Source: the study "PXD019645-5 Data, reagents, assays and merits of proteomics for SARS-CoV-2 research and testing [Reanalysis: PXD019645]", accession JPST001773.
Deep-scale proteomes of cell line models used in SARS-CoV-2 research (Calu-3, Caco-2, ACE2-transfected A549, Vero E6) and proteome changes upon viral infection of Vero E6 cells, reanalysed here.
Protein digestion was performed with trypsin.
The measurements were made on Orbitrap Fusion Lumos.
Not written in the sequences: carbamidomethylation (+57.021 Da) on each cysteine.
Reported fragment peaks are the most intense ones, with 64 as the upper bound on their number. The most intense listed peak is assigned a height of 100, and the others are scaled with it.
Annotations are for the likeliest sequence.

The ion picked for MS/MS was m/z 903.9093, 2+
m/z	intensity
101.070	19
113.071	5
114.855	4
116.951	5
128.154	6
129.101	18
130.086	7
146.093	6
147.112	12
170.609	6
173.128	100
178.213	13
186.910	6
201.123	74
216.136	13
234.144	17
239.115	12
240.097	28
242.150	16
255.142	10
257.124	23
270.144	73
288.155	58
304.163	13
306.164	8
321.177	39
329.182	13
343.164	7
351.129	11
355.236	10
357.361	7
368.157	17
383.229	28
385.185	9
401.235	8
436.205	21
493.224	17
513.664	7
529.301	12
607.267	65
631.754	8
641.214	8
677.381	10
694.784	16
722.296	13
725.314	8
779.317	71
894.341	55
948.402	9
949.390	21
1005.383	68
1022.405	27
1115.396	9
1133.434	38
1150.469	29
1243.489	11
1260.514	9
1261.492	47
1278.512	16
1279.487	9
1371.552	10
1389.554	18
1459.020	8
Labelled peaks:
  101.070 immonium Q
  129.101 y1-18
  130.086 y1-17
  147.112 y1
  173.128 a2
  201.123 b2
  216.136 y2-18
  234.144 y2
  242.150 internal LQ
  257.124 internal QQ
  270.144 b3-18
  288.155 b3
  321.177 y3
  329.182 internal SLQ
  383.229 b4-18
  385.185 internal QQQ
  401.235 b4
  436.205 y4
  493.224 y5
  529.301 b5
  607.267 y6
  694.784 y13-18^2+
  722.296 y7
  779.317 y8
  894.341 y9
  1005.383 y10-17
  1022.405 y10
  1133.434 y11-17
  1150.469 y11
  1260.514 y12-18
  1261.492 y12-17
  1278.512 y12
  1389.554 y13-17
What it could be:
1. SLSLQQQQDGDNGDSSK 99%
Modifications: none | Elemental formula: C70H115N23O33 | Explained intensity: 78% | Precursor neutral mass: 1805.804 Da